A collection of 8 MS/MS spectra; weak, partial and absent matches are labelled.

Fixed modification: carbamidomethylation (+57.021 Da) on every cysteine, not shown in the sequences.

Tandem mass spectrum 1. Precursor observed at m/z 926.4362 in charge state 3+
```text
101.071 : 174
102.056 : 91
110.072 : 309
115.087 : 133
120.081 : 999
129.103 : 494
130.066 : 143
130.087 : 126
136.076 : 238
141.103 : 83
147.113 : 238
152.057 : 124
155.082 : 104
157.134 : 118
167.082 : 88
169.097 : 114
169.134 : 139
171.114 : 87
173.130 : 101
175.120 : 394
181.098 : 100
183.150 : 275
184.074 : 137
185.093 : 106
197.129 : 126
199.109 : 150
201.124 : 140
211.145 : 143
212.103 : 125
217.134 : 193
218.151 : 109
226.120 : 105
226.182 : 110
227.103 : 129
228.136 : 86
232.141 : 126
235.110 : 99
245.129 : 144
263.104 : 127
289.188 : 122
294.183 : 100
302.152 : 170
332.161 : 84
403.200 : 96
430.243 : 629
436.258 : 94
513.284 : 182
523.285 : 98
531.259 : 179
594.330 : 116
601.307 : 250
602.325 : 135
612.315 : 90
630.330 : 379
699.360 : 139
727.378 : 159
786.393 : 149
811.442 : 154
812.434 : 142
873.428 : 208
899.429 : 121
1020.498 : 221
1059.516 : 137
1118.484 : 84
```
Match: SPFAQVPGTSSPFGVSIFSSWT[Phospho]PTGR
Confidence: secure, 98%
Other candidates: n/a
Precursor mass error: -1.1 ppm; Explained intensity: 56%
What each peak is:
- Imm-Q, 101.071
- Imm-F, 120.081
- internal PG, 155.082
- b2-H2O+, 167.082
- internal VP-CO, 169.134
- internal PT-CO, 171.114
- internal SI-CO, 173.130
- y1+, 175.120
- internal PT-H2O, 181.098
- b2+, 185.093
- internal VP, 197.129
- internal PT, 199.109
- internal SI, 201.124
- internal PF-CO, 217.134
- internal QV, 228.136
- y2+, 232.141
- internal FS, 235.110
- internal PF, 245.129
- internal PFG, 302.152
- b3+, 332.161
- b4+, 403.200
- y4+, 430.243
- y5-H3PO4+, 513.284
- b5+, 531.259
- b6-H2O+, 612.315
- b6+, 630.330
- y6-H3PO4+, 699.360
- b7+, 727.378
- y7-H3PO4+, 786.393
- y8-H3PO4+, 873.428
- y9-H3PO4+, 1020.498
- b11+, 1059.516

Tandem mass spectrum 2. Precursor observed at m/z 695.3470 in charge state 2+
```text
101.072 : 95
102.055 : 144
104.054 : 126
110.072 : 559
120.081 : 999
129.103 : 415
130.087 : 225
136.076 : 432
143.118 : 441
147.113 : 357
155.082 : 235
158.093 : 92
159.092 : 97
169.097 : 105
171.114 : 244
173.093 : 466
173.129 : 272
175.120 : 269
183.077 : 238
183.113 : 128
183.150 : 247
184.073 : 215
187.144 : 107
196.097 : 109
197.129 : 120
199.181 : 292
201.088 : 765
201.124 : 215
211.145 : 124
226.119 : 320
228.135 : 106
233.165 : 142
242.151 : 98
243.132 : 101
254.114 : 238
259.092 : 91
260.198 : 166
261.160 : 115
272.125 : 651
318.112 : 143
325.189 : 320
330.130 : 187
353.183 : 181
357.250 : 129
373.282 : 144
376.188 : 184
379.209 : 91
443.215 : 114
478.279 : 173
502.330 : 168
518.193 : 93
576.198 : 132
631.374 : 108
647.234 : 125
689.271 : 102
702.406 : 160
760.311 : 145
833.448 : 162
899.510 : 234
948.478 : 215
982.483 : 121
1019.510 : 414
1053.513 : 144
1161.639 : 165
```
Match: EAAVADMAEELIK
Confidence: secure, 99%
Other candidates: n/a
Precursor mass error: -4.5 ppm; Explained intensity: 41%
What each peak is:
- a1+, 102.055
- Imm-M, 104.054
- y1-H2O+, 129.103
- y1-NH3+, 130.087
- y1+, 147.113
- a2+, 173.093
- b2-H2O+, 183.077
- b2+, 201.088
- internal AAV, 242.151
- b3-H2O+, 254.114
- y2+, 260.198
- b3+, 272.125
- internal ADM, 318.112
- internal AEE, 330.130
- b4-H2O+, 353.183
- y3+, 373.282
- internal AEEL, 443.215
- y4+, 502.330
- y5+, 631.374
- y6+, 702.406
- y7+, 833.448
- y8+, 948.478
- y9+, 1019.510

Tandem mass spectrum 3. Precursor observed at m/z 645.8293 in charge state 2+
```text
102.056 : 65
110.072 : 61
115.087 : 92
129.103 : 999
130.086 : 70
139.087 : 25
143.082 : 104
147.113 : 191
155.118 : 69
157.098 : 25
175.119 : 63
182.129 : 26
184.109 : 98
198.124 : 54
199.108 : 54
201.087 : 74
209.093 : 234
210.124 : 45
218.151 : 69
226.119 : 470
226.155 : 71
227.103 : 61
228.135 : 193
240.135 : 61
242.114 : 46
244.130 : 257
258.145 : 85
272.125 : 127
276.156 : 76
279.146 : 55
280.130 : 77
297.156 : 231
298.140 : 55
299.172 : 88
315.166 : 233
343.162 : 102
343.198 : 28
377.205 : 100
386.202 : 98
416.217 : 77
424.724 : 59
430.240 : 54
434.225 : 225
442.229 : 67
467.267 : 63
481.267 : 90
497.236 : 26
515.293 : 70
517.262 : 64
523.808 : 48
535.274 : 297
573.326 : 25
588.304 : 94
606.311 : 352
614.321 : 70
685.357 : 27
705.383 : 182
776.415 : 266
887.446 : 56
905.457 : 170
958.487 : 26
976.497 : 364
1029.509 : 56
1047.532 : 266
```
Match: DKAAEAVATGTEK
Confidence: secure, 99%
Other candidates: n/a
Precursor mass error: -1.8 ppm; Explained intensity: 75%
What each peak is:
- Imm-E, 102.056
- internal AA-CO, 115.087
- y1-H2O+, 129.103
- y1-NH3+, 130.086
- internal AA, 143.082
- y1+, 147.113
- internal AE, 201.087
- b2-H2O+, 226.119
- b2-NH3+, 227.103
- b2+, 244.130
- y2-H2O+, 258.145
- internal AAE, 272.125
- y2+, 276.156
- b3-H2O+, 297.156
- b3-NH3+, 298.140
- b3+, 315.166
- internal AAEA, 343.162
- internal AVAT, 343.198
- y3+, 377.205
- b4+, 386.202
- y4-H2O+, 416.217
- y4+, 434.225
- b5-H2O+, 497.236
- y5-H2O+, 517.262
- y5+, 535.274
- y6-H2O+, 588.304
- y6+, 606.311
- b7+, 685.357
- y7+, 705.383
- y8+, 776.415
- y9-H2O+, 887.446
- y9+, 905.457
- y10-H2O+, 958.487
- y10+, 976.497
- y11+, 1047.532

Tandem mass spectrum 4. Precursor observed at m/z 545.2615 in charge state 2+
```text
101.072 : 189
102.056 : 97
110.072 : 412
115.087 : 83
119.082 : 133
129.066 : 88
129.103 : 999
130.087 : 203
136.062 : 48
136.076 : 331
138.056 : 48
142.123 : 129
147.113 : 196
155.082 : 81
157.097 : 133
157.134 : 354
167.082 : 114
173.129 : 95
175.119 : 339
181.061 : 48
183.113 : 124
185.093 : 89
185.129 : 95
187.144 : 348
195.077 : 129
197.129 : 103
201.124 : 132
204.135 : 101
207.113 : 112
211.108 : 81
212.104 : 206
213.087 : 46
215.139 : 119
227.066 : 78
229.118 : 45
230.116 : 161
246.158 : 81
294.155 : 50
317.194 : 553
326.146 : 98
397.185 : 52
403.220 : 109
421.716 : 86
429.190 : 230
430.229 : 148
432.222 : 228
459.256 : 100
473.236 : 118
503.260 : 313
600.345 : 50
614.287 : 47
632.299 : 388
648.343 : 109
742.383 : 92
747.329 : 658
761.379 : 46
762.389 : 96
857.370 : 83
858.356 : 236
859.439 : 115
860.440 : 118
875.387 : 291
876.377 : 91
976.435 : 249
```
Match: ITQDEADAAR
Confidence: secure, 99%
Other candidates: n/a
Precursor mass error: -1.3 ppm; Explained intensity: 42%
What each peak is:
- Imm-Q, 101.072
- Imm-E, 102.056
- y1+, 175.119
- a2+, 187.144
- b2-H2O+, 197.129
- b2+, 215.139
- y2+, 246.158
- y3+, 317.194
- y8-H2O++, 429.190
- y4+, 432.222
- y5+, 503.260
- y6-H2O+, 614.287
- y6+, 632.299
- y7+, 747.329
- y8-H2O+, 857.370
- y8-NH3+, 858.356
- y8+, 875.387
- y9+, 976.435

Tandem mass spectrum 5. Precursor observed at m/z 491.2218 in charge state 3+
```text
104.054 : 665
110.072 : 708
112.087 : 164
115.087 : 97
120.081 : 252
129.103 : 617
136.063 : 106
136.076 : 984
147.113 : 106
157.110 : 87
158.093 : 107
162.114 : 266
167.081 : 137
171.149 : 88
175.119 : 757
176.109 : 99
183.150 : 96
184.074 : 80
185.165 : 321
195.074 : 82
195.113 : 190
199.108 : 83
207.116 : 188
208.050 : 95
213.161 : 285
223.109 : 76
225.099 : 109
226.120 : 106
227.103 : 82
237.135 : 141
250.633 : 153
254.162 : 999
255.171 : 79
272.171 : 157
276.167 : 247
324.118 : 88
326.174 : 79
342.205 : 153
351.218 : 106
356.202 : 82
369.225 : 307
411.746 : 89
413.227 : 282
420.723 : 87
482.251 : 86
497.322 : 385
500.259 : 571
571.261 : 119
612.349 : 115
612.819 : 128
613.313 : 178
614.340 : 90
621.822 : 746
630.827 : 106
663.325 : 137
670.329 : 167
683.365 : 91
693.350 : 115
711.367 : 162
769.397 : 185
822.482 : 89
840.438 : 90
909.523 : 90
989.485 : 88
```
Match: MPRLS[Phospho]GSYSHTR
Confidence: favoured, 70%
Other candidates: MPRLSGS[Phospho]YSHTR - outside chance, 25%
These differ only in where the modification sits.
What each peak is (first sequence):
- Imm-M, 104.054
- Imm-H, 110.072
- Imm-R-NH3, 112.087
- Imm-Y, 136.076
- y1-H2O+, 157.110
- y1-NH3+, 158.093
- y1+, 175.119
- y3++, 207.116
- internal SH, 225.099
- y4++, 250.633
- internal PR, 254.162
- y2+, 276.167
- y3+, 413.227
- y4-H2O+, 482.251
- y4+, 500.259
- y11-H3PO4++, 621.822
- y5+, 663.325
- b7-H3PO4+, 711.367
- y9-H3PO4+, 989.485

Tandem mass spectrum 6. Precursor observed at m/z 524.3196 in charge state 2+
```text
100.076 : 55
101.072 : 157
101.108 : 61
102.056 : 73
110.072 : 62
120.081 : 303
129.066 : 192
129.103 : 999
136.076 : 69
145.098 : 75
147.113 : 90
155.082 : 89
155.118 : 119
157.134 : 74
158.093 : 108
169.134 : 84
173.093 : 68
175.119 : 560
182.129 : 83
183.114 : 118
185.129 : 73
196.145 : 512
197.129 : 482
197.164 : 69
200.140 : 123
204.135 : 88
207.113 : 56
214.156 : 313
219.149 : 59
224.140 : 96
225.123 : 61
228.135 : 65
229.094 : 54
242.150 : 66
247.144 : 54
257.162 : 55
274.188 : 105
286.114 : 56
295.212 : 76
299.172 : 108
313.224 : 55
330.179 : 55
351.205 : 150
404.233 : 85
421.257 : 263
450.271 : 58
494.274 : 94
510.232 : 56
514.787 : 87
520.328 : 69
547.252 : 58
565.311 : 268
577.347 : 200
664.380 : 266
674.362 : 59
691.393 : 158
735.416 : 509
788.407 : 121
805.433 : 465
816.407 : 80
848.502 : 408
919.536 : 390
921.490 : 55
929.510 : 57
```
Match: KAIAVAFATR
Confidence: secure, 99%
Other candidates: n/a
Precursor mass error: +0.9 ppm; Explained intensity: 35%
What each peak is:
- a1+, 101.108
- Imm-F, 120.081
- y1-NH3+, 158.093
- y1+, 175.119
- b2-H2O+, 182.129
- b2-NH3+, 183.114
- b2+, 200.140
- internal AVA, 242.150
- b3-H2O+, 295.212
- b3+, 313.224
- y3-NH3+, 330.179
- y4+, 494.274
- y5+, 565.311
- y6+, 664.380
- y7+, 735.416
- y8+, 848.502
- y9+, 919.536

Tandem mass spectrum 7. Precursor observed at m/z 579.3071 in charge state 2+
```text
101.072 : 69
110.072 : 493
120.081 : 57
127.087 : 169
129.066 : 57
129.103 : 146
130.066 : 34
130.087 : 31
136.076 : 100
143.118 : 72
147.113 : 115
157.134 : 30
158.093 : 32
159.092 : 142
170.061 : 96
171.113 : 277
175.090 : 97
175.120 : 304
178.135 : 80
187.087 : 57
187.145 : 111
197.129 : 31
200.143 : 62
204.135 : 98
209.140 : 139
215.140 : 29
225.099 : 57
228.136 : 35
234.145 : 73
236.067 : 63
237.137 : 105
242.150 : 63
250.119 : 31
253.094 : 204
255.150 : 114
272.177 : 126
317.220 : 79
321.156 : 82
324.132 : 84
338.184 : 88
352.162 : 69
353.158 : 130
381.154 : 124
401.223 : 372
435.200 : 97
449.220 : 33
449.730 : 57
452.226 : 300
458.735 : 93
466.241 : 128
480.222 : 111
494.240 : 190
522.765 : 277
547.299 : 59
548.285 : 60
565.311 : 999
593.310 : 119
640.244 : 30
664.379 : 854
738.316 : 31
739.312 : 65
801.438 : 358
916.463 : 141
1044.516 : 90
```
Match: LGADHVINYR
Confidence: secure, 99%
Other candidates: n/a
Precursor mass error: +0.6 ppm; Explained intensity: 74%
What each peak is:
- internal GA-CO, 101.072
- Imm-H, 110.072
- internal GA, 129.066
- Imm-Y, 136.076
- a2+, 143.118
- y1-NH3+, 158.093
- b2+, 171.113
- y1+, 175.120
- internal HV-CO, 209.140
- internal DH-CO, 225.099
- internal IN, 228.136
- internal HV, 237.137
- b3+, 242.150
- internal DH, 253.094
- y2-NH3+, 321.156
- internal ADH, 324.132
- y2+, 338.184
- internal DHV, 352.162
- internal GADH, 381.154
- y6++, 401.223
- y3-NH3+, 435.200
- y7-H2O++, 449.730
- y3+, 452.226
- y7++, 458.735
- a5+, 466.241
- b5+, 494.240
- y9++, 522.765
- y4-H2O+, 547.299
- y4-NH3+, 548.285
- y4+, 565.311
- b6+, 593.310
- y5+, 664.379
- y6+, 801.438
- y7+, 916.463
- y9+, 1044.516

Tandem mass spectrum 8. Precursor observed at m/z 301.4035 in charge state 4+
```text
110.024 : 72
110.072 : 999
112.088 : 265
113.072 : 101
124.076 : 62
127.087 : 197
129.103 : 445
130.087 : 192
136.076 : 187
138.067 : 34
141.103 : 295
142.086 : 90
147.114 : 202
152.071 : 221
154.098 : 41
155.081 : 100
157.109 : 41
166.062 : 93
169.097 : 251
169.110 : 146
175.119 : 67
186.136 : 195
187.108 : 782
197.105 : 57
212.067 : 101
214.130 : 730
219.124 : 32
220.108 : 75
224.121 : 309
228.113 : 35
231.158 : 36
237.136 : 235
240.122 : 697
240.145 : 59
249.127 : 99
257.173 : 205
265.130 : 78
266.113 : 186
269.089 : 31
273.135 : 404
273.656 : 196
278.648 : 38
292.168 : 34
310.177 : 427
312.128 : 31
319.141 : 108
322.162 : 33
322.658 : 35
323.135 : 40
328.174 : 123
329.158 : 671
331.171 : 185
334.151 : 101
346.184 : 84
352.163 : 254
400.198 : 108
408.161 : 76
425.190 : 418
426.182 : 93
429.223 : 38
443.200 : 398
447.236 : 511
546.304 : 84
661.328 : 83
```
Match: RGDNVDVHYK
Confidence: secure, 99%
Other candidates: n/a
Precursor mass error: +0.8 ppm; Explained intensity: 58%
What each peak is:
- Imm-H, 110.072
- Imm-R-NH3, 112.088
- y1-H2O+, 129.103
- y1-NH3+, 130.087
- Imm-Y, 136.076
- y1+, 147.114
- a2+, 186.136
- b2-NH3+, 197.105
- b2+, 214.130
- y3++, 224.121
- internal VH, 237.136
- y4++, 273.656
- y2-H2O+, 292.168
- y2+, 310.177
- b3-NH3+, 312.128
- y5-H2O++, 322.162
- y5-NH3++, 322.658
- b3+, 329.158
- y5++, 331.171
- internal DVH, 352.163
- internal VHY, 400.198
- b4-H2O+, 425.190
- y3-H2O+, 429.223
- b4+, 443.200
- y3+, 447.236
- y4+, 546.304
- y5+, 661.328

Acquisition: Sample from Neurospora crassa. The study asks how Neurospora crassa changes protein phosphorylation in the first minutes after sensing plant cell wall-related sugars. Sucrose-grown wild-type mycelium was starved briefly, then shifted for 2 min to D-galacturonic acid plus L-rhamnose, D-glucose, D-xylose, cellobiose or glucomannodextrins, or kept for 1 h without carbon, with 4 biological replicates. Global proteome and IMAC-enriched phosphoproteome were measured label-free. Proteins were digested with trypsin. Spectrometer: Q Exactive.